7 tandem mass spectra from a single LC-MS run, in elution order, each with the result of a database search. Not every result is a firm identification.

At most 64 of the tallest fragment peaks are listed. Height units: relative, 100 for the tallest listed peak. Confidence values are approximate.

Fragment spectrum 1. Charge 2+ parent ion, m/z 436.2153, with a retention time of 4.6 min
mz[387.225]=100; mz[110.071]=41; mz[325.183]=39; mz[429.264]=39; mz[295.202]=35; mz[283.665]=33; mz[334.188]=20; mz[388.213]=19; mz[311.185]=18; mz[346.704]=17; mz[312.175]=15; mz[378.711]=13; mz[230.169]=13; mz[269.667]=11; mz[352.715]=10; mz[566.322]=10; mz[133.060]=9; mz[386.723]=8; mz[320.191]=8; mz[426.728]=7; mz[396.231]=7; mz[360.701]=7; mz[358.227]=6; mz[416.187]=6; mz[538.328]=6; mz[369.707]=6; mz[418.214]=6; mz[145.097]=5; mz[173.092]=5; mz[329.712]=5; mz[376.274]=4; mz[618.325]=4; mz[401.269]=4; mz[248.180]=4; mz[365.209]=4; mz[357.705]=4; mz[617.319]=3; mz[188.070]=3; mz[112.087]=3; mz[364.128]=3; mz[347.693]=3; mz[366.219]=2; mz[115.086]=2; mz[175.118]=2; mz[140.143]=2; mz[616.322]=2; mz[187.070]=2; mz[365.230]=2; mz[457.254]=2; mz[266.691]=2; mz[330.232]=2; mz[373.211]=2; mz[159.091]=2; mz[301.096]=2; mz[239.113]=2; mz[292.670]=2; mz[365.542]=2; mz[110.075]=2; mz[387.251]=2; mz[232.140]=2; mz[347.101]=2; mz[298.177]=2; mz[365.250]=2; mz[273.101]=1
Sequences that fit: none found

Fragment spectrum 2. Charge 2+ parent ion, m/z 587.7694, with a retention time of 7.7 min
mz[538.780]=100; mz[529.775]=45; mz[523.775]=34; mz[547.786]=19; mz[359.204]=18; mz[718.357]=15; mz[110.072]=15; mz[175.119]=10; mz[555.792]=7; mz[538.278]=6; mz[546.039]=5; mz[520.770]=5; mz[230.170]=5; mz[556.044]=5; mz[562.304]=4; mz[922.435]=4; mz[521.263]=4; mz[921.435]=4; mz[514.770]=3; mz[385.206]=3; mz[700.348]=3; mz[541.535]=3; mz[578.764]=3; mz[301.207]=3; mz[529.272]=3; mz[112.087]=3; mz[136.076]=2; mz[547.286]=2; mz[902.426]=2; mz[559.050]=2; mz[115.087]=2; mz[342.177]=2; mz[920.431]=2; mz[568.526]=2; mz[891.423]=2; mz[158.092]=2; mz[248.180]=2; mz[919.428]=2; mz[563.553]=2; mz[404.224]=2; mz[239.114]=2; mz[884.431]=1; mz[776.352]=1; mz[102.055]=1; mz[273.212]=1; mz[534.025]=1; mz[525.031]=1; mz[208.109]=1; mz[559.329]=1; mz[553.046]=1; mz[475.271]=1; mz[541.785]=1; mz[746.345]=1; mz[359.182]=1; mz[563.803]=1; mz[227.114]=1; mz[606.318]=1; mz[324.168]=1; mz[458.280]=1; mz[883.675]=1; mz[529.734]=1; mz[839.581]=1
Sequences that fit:
- [+229.1629]-ASSSSS[+79.9663]PSR [55%]
- [+229.1629]-ASSSS[+79.9663]SPSR [5%]
- something else [40%]
Localization is not certain.
Peak identities, assuming the first:
mz[538.780]=100 = prec-H3PO4^2+; mz[529.775]=45 = none; mz[523.775]=34 = none; mz[547.786]=19 = none; mz[359.204]=18 = y3; mz[718.357]=15 = b6-H3PO4; mz[110.072]=15 = none; mz[175.119]=10 = y1; mz[555.792]=7 = none; mz[538.278]=6 = none; mz[546.039]=5 = none; mz[520.770]=5 = none; mz[230.170]=5 = intact tag; mz[556.044]=5 = none; mz[562.304]=4 = b4; mz[922.435]=4 = none; mz[521.263]=4 = none; mz[921.435]=4 = none; mz[514.770]=3 = none; mz[385.206]=3 = none; mz[700.348]=3 = none; mz[541.535]=3 = none; mz[578.764]=3 = prec-H2O^2+; mz[301.207]=3 = b1; mz[529.272]=3 = none; mz[112.087]=3 = Imm-R-NH3; mz[136.076]=2 = none; mz[547.286]=2 = none; mz[902.426]=2 = none; mz[559.050]=2 = none; mz[115.087]=2 = none; mz[342.177]=2 = y3-NH3; mz[920.431]=2 = none; mz[568.526]=2 = none; mz[891.423]=2 = none; mz[158.092]=2 = y1-NH3; mz[248.180]=2 = none; mz[919.428]=2 = none; mz[563.553]=2 = none; mz[404.224]=2 = none; mz[239.114]=2 = none; mz[884.431]=1 = none; mz[776.352]=1 = y8-H3PO4; mz[102.055]=1 = none; mz[273.212]=1 = a1; mz[534.025]=1 = none; mz[525.031]=1 = none; mz[208.109]=1 = none; mz[559.329]=1 = none; mz[553.046]=1 = none; mz[475.271]=1 = b3; mz[541.785]=1 = none; mz[746.345]=1 = none; mz[359.182]=1 = none; mz[563.803]=1 = none; mz[227.114]=1 = none; mz[606.318]=1 = none; mz[324.168]=1 = none; mz[458.280]=1 = none; mz[883.675]=1 = none; mz[529.734]=1 = none; mz[839.581]=1 = none

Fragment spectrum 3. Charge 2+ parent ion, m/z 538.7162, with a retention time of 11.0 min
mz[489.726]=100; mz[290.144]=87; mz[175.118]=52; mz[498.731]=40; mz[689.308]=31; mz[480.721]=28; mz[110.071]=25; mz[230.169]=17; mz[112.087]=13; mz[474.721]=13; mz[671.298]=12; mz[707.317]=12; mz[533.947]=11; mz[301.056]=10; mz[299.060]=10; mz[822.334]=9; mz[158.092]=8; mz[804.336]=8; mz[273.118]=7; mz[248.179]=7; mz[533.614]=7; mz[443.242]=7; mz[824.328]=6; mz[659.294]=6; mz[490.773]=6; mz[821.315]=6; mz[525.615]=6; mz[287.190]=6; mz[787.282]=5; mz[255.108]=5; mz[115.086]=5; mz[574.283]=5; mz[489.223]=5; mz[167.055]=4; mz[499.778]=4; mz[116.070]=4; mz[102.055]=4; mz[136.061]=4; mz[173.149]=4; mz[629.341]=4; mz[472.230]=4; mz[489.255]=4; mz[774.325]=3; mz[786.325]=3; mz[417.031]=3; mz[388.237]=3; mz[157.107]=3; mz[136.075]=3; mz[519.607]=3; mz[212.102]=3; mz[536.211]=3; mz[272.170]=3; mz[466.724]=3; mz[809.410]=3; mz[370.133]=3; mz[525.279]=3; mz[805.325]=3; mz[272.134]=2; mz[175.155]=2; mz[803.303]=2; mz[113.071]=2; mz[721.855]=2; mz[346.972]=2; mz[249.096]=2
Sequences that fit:
- [+229.1629]-GSS[+79.9663]MDDR [55%]
- [+229.1629]-GS[+79.9663]SMDDR [30%]
- something else [15%]
Localization is not certain.
Peak identities, assuming the first:
mz[489.726]=100 = prec-H3PO4^2+; mz[290.144]=87 = y2; mz[175.118]=52 = y1; mz[498.731]=40 = none; mz[689.308]=31 = b5-H3PO4; mz[480.721]=28 = none; mz[110.071]=25 = none; mz[230.169]=17 = intact tag; mz[112.087]=13 = Imm-R-NH3; mz[474.721]=13 = none; mz[671.298]=12 = none; mz[707.317]=12 = none; mz[533.947]=11 = none; mz[301.056]=10 = none; mz[299.060]=10 = none; mz[822.334]=9 = none; mz[158.092]=8 = y1-NH3; mz[804.336]=8 = b6-H3PO4; mz[273.118]=7 = y2-NH3; mz[248.179]=7 = none; mz[533.614]=7 = none; mz[443.242]=7 = b3-H3PO4; mz[824.328]=6 = none; mz[659.294]=6 = none; mz[490.773]=6 = none; mz[821.315]=6 = none; mz[525.615]=6 = none; mz[287.190]=6 = b1; mz[787.282]=5 = b5; mz[255.108]=5 = none; mz[115.086]=5 = none; mz[574.283]=5 = b4-H3PO4; mz[489.223]=5 = none; mz[167.055]=4 = none; mz[499.778]=4 = none; mz[116.070]=4 = none; mz[102.055]=4 = none; mz[136.061]=4 = none; mz[173.149]=4 = none; mz[629.341]=4 = none; mz[472.230]=4 = none; mz[489.255]=4 = none; mz[774.325]=3 = none; mz[786.325]=3 = none; mz[417.031]=3 = none; mz[388.237]=3 = none; mz[157.107]=3 = y1-H2O; mz[136.075]=3 = none; mz[519.607]=3 = none; mz[212.102]=3 = none; mz[536.211]=3 = y4; mz[272.170]=3 = none; mz[466.724]=3 = none; mz[809.410]=3 = none; mz[370.133]=3 = none; mz[525.279]=3 = none; mz[805.325]=3 = none; mz[272.134]=2 = y2-H2O; mz[175.155]=2 = none; mz[803.303]=2 = none; mz[113.071]=2 = none; mz[721.855]=2 = none; mz[346.972]=2 = none; mz[249.096]=2 = none

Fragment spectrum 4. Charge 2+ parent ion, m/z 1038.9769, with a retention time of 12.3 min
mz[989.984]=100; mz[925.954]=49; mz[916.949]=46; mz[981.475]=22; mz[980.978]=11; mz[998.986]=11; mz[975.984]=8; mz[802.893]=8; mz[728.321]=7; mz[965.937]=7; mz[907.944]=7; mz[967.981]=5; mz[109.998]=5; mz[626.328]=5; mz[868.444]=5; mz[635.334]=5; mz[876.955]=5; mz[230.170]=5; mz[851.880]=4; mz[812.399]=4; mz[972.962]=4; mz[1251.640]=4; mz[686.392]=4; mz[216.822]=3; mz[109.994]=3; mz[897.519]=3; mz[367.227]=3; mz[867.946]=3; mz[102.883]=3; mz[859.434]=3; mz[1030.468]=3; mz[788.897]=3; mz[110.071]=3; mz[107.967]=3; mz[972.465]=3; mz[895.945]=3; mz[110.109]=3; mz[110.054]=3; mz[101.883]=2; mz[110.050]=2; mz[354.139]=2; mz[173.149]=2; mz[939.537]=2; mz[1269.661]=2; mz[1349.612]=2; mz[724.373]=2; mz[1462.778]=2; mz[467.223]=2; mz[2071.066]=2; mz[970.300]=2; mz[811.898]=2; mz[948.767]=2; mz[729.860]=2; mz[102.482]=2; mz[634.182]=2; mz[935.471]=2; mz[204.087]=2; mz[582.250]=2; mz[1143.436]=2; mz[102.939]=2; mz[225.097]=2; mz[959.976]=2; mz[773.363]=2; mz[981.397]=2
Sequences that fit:
- [+229.1629]-HYRPRS[+79.9663]QDSHELDQ [95%]
Modifications: a TMT 6/10/11-plex tag on the N-terminus and phosphorylation on S6 | Matched intensity: 50% | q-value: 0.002
Peak identities:
mz[989.984]=100 = prec-H3PO4^2+; mz[925.954]=49 = none; mz[916.949]=46 = b13-H3PO4^2+; mz[981.475]=22 = none; mz[980.978]=11 = none; mz[998.986]=11 = none; mz[975.984]=8 = none; mz[802.893]=8 = b11-H3PO4^2+; mz[728.321]=7 = y6; mz[965.937]=7 = b13^2+; mz[907.944]=7 = none; mz[967.981]=5 = none; mz[109.998]=5 = none; mz[626.328]=5 = b8-H3PO4^2+; mz[868.444]=5 = none; mz[635.334]=5 = none; mz[876.955]=5 = none; mz[230.170]=5 = intact tag; mz[851.880]=4 = b11^2+; mz[812.399]=4 = none; mz[972.962]=4 = none; mz[1251.640]=4 = b8-H3PO4; mz[686.392]=4 = b3; mz[216.822]=3 = none; mz[109.994]=3 = none; mz[897.519]=3 = none; mz[367.227]=3 = b1; mz[867.946]=3 = none; mz[102.883]=3 = none; mz[859.434]=3 = b12-H3PO4^2+; mz[1030.468]=3 = prec-NH3^2+; mz[788.897]=3 = none; mz[110.071]=3 = Imm-H; mz[107.967]=3 = none; mz[972.465]=3 = none; mz[895.945]=3 = none; mz[110.109]=3 = none; mz[110.054]=3 = none; mz[101.883]=2 = none; mz[110.050]=2 = none; mz[354.139]=2 = SHE internal; mz[173.149]=2 = none; mz[939.537]=2 = b5; mz[1269.661]=2 = none; mz[1349.612]=2 = b8; mz[724.373]=2 = none; mz[1462.778]=2 = none; mz[467.223]=2 = SHEL internal; mz[2071.066]=2 = none; mz[970.300]=2 = none; mz[811.898]=2 = none; mz[948.767]=2 = none; mz[729.860]=2 = none; mz[102.482]=2 = none; mz[634.182]=2 = none; mz[935.471]=2 = none; mz[204.087]=2 = none; mz[582.250]=2 = none; mz[1143.436]=2 = none; mz[102.939]=2 = none; mz[225.097]=2 = SH internal; mz[959.976]=2 = none; mz[773.363]=2 = none; mz[981.397]=2 = none

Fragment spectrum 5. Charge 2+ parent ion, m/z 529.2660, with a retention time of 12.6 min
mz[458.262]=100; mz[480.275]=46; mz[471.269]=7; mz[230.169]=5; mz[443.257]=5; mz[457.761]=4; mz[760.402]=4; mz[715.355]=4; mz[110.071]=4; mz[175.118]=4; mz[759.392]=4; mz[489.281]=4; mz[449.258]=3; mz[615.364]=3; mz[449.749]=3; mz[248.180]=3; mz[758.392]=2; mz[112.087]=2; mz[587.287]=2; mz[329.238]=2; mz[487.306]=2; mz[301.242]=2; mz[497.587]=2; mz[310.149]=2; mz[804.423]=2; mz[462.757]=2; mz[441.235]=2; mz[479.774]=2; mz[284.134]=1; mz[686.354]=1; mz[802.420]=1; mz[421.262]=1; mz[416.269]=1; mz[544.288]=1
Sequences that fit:
- [+229.1629]-VSAQTS[+79.9663]R [45%]
- [+229.1629]-VSAQT[+79.9663]SR [20%]
- something else [35%]
Localization is not certain.
Peak identities, assuming the first:
mz[458.262]=100 = none; mz[480.275]=46 = prec-H3PO4^2+; mz[471.269]=7 = none; mz[230.169]=5 = intact tag; mz[443.257]=5 = none; mz[457.761]=4 = none; mz[760.402]=4 = none; mz[715.355]=4 = none; mz[110.071]=4 = none; mz[175.118]=4 = y1; mz[759.392]=4 = none; mz[489.281]=4 = none; mz[449.258]=3 = none; mz[615.364]=3 = b4; mz[449.749]=3 = none; mz[248.180]=3 = none; mz[758.392]=2 = none; mz[112.087]=2 = Imm-R-NH3; mz[587.287]=2 = none; mz[329.238]=2 = b1; mz[487.306]=2 = b3; mz[301.242]=2 = a1; mz[497.587]=2 = none; mz[310.149]=2 = none; mz[804.423]=2 = none; mz[462.757]=2 = none; mz[441.235]=2 = none; mz[479.774]=2 = none; mz[284.134]=1 = none; mz[686.354]=1 = none; mz[802.420]=1 = none; mz[421.262]=1 = none; mz[416.269]=1 = b2; mz[544.288]=1 = none

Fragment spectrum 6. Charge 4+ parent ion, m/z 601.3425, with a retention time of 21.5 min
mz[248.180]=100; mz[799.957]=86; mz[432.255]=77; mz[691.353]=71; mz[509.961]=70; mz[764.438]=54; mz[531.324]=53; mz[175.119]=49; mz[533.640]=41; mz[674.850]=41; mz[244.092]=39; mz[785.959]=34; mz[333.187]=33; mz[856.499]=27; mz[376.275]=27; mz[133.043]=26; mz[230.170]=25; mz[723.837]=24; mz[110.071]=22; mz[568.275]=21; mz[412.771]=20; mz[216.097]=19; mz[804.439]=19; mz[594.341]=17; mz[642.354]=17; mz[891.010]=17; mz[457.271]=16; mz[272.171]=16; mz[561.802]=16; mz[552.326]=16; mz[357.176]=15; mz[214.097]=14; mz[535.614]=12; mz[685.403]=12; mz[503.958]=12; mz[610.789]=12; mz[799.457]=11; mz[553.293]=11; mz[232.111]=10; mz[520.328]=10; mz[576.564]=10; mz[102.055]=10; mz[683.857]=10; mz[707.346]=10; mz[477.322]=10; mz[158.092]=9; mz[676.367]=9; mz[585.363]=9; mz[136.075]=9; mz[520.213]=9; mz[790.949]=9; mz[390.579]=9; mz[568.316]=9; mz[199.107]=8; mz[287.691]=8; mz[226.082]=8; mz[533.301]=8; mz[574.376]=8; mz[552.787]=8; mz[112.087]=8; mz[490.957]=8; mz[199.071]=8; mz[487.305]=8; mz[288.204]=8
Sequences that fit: none found

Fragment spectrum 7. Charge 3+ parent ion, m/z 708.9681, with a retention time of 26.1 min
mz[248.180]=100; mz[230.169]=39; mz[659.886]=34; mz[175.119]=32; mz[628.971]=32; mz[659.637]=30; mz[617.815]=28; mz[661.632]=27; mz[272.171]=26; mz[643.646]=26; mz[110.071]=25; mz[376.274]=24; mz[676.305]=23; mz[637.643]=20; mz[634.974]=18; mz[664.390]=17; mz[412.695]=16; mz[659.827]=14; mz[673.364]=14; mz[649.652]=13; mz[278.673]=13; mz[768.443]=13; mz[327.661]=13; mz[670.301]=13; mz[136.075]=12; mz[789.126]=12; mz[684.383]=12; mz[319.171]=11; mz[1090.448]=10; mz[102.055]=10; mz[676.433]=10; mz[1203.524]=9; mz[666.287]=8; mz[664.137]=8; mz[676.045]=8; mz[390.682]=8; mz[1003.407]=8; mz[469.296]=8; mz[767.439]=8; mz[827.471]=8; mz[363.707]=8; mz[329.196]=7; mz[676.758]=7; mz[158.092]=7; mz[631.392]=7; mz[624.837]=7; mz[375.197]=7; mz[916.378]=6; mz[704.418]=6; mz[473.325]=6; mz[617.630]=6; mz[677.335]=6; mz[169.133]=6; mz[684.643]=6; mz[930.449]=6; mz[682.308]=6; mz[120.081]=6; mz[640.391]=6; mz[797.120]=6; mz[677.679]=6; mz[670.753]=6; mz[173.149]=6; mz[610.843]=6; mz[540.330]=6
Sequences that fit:
- [+229.1629]-S[+79.9663]RTTS[+79.9663]LSSSYSMEGSR [55%]
- [+229.1629]-SRT[+79.9663]TS[+79.9663]LSSSYSMEGSR [40%]
Localization is not certain.
Peak identities, assuming the first:
mz[248.180]=100 = none; mz[230.169]=39 = intact tag; mz[659.886]=34 = none; mz[175.119]=32 = y1; mz[628.971]=32 = none; mz[659.637]=30 = none; mz[617.815]=28 = none; mz[661.632]=27 = none; mz[272.171]=26 = none; mz[643.646]=26 = none; mz[110.071]=25 = none; mz[376.274]=24 = none; mz[676.305]=23 = prec-H3PO4^3+; mz[637.643]=20 = none; mz[634.974]=18 = none; mz[664.390]=17 = none; mz[412.695]=16 = b5-H3PO4^2+; mz[659.827]=14 = none; mz[673.364]=14 = none; mz[649.652]=13 = none; mz[278.673]=13 = b3-H3PO4^2+; mz[768.443]=13 = none; mz[327.661]=13 = b3^2+; mz[670.301]=13 = none; mz[136.075]=12 = Imm-Y; mz[789.126]=12 = none; mz[684.383]=12 = none; mz[319.171]=11 = y3; mz[1090.448]=10 = y10; mz[102.055]=10 = Imm-E; mz[676.433]=10 = none; mz[1203.524]=9 = y11; mz[666.287]=8 = y6; mz[664.137]=8 = none; mz[676.045]=8 = none; mz[390.682]=8 = none; mz[1003.407]=8 = y9; mz[469.296]=8 = none; mz[767.439]=8 = none; mz[827.471]=8 = none; mz[363.707]=8 = none; mz[329.196]=7 = b4-H3PO4^2+; mz[676.758]=7 = y12-H2O^2+; mz[158.092]=7 = y1-NH3; mz[631.392]=7 = none; mz[624.837]=7 = none; mz[375.197]=7 = none; mz[916.378]=6 = y8; mz[704.418]=6 = none; mz[473.325]=6 = none; mz[617.630]=6 = none; mz[677.335]=6 = none; mz[169.133]=6 = none; mz[684.643]=6 = none; mz[930.449]=6 = none; mz[682.308]=6 = none; mz[120.081]=6 = none; mz[640.391]=6 = none; mz[797.120]=6 = none; mz[677.679]=6 = none; mz[670.753]=6 = none; mz[173.149]=6 = none; mz[610.843]=6 = none; mz[540.330]=6 = none

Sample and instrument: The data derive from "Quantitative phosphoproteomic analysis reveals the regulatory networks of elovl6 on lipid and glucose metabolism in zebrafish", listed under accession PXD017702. organism=Danio rerio. Experimental condition: material: liver; extract: IMAC phosphopeptide enrichment; tmt mix: wild type and elovl6 knockout livers. Digestion enzyme: trypsin. Instrument used: Q Exactive Plus. Fragmentation used: HCD.